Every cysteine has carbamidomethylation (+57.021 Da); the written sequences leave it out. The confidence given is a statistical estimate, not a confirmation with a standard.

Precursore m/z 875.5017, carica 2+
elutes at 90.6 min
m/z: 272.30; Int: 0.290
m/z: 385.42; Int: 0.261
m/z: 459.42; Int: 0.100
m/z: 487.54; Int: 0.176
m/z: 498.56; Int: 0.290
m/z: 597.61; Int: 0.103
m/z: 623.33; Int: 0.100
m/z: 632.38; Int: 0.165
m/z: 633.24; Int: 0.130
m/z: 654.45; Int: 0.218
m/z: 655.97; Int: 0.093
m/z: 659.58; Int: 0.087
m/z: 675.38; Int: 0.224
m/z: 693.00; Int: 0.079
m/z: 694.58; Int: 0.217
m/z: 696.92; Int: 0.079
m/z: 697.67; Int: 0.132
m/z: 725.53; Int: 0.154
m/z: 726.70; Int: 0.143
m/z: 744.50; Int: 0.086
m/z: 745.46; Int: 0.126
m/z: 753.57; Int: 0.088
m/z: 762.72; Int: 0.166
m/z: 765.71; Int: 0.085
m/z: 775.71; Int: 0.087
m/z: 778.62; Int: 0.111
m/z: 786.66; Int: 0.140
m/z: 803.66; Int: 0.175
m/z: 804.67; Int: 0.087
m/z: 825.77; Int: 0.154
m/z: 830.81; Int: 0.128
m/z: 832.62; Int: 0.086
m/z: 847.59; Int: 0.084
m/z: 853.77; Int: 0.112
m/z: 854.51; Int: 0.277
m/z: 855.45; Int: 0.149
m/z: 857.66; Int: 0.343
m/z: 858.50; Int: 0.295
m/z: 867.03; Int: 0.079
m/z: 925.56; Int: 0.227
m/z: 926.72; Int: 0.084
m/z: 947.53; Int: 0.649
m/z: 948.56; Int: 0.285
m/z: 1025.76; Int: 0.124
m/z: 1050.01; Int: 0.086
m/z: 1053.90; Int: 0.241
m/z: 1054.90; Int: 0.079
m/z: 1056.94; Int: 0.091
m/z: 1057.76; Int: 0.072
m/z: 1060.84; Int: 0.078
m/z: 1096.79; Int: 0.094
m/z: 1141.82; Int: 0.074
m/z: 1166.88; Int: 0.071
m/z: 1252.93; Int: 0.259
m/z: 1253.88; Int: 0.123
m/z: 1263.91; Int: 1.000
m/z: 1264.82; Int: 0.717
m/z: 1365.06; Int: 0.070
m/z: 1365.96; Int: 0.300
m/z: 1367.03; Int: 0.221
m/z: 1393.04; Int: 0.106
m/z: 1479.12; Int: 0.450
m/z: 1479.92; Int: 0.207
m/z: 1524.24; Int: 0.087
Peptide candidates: {"ILMEPIQAEAGVLIPR": "low", "LLMEPIQAEAGVLIPR": "low"}
The I/L forms fit the peaks equally well.
Precursor neutral mass: 1748.989 Da
Ion assignments for the leading candidate:
y2 272.30
y3 385.42
y4 498.56
y5 597.61
y6 654.45
y7 725.53
y8 854.51
y9 925.56
y10 1053.90
y11 1166.88
y12 1263.91
y13 1393.04
y13++ 696.92
y14 1524.24
y14++ 762.72
b4 487.54
b6 697.67
b7 825.77
b9 1025.76
b10 1096.79
b12 1252.93
b13 1365.96
b14 1479.12
a4 459.42
y8 M+1 855.45
y9 M+1 926.72
y10 M+1 1054.90
b12 M+1 1253.88
y12 M+1 1264.82
b13 M+1 1367.03

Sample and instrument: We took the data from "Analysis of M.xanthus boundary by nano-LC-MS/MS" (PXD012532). The origin of the sample is Myxococcus xanthus DK 1622. Experimental condition: strain: DK1622; material: colony cells from interaction zone; medium: CTT agar (1.5%); pairing: wild type with wild type (non-boundary); genotype: wild type. The digest was prepared with trypsin. Spectra from LTQ Orbitrap Velos, fragmentation method CID. Low-resolution MS/MS; allow 0.5 m/z on fragment masses.